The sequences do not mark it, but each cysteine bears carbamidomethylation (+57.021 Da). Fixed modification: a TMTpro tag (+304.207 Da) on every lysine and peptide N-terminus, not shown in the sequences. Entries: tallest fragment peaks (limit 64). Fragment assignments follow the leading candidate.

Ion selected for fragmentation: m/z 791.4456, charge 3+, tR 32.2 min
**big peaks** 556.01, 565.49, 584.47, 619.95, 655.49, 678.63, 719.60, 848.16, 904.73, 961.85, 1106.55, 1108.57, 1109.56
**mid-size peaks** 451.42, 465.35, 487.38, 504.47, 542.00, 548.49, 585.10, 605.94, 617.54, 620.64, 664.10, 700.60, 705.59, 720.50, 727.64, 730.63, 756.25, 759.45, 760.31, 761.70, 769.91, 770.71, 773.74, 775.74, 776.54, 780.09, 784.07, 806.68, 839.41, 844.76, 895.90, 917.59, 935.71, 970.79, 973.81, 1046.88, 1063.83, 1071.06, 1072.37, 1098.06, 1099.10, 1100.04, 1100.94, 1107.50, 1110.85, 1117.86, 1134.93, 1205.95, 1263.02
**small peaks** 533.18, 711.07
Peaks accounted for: 451.42: y_1, 487.38: b_2-NH3 or b_6++, 504.47: b_2, 548.49: y_2-NH3 or y_12+++, 556.01: b_7++, 565.49: y_2, 584.47: b_8++, 617.54: b_3, 619.95: b_9++, 655.49: b_10++, 678.63: y_3, 700.60: y_10++, 719.60: b_11++, 730.63: b_4, 784.07: b_12++, 806.68: y_4, 844.76: b_5, 848.16: b_13++, 904.73: b_14++, 935.71: y_5, 961.85: b_15++, 970.79: y_15++, 973.81: b_6, 1063.83: y_6, 1110.85: b_7, 1117.86: y_7-NH3, 1134.93: y_7, 1205.95: y_8, 1263.02: y_9
Proposed peptide: QALLNEHGAAQEQLNK
Probability correct: 99%
PTMs: only the fixed ones | Calculated mass: 2371.3105 Da | Precursor error: +1.9 ppm | Source protein: Hyaluronan mediated motility receptor (HMMR, O75330) | Location: 605-620 | Species: Homo sapiens | Measured neutral mass: 2371.315 Da

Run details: In terms of species, the sample is from Homo sapiens. Recorded for this sample: strain: Ramos; material: cells. The protease here was trypsin. MS2 fragmentation method: CID. Fragment tolerance: 0.5 m/z.